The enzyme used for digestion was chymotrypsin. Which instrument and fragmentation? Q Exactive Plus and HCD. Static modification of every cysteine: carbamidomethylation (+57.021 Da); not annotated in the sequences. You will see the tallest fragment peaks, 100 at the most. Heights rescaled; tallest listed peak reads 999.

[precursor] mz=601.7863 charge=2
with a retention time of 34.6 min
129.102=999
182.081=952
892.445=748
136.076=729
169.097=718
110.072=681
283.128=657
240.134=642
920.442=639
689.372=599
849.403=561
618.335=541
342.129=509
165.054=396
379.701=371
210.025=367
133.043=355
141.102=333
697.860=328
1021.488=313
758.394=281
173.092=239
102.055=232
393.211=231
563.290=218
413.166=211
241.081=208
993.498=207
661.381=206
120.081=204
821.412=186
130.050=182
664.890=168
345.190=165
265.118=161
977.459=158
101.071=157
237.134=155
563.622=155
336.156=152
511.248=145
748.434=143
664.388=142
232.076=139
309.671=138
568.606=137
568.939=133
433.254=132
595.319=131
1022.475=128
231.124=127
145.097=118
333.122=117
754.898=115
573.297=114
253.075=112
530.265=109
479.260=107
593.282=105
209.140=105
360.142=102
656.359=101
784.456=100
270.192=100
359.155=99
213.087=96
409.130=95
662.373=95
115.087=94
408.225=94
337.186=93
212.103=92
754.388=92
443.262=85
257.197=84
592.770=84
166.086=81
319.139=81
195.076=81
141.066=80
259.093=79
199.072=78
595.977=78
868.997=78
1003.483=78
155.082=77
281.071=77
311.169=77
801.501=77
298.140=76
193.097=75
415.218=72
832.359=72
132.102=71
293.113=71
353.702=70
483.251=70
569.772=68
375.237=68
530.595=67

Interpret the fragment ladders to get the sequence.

From precursor m/z 601.7863 and charge 2+, the neutral mass comes to 1201.558 Da.

The b ladder begins at 1.007 (a proton) and is read from the N-terminus:
b2 270.192: +269.185 = a gap, perhaps L/I + R
b3 433.254: +163.062 = Y
b5 618.335: +185.081 = a gap, perhaps A + N, or G + Q
b6 689.372: +71.037 = A
b7 849.403: +160.031 = C(+57.02)
b8 920.442: +71.039 = A
b9 1021.488: +101.046 = T
Beyond the last b ion, up to the whole peptide (MH+, less water): 163.07 = Y

Together the steps give [269.185 Da]Y[185.081 Da]ACATY, with each open stretch written as its mass.

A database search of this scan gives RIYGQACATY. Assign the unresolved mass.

Gap 269.185 -> RI (269.185)
Gap 185.081 -> GQ (185.080)
Peptide mass: 1201.555 Da (calculated).

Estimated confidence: 99%
Peak assignments:
101.071 Q immonium
133.043 C(cam) immonium
136.076 Y immonium
182.081 y1
265.118 y2-H2O
270.192 b2
283.128 y2
309.671 b5^2
333.122 int(CAT)
336.156 y3-H2O
345.190 b6^2
433.254 b3
511.248 b9^2
618.335 b5
661.381 a6
689.372 b6
821.412 a7
849.403 b7
892.445 a8
920.442 b8
993.498 a9
1003.483 b9-H2O
1021.488 b9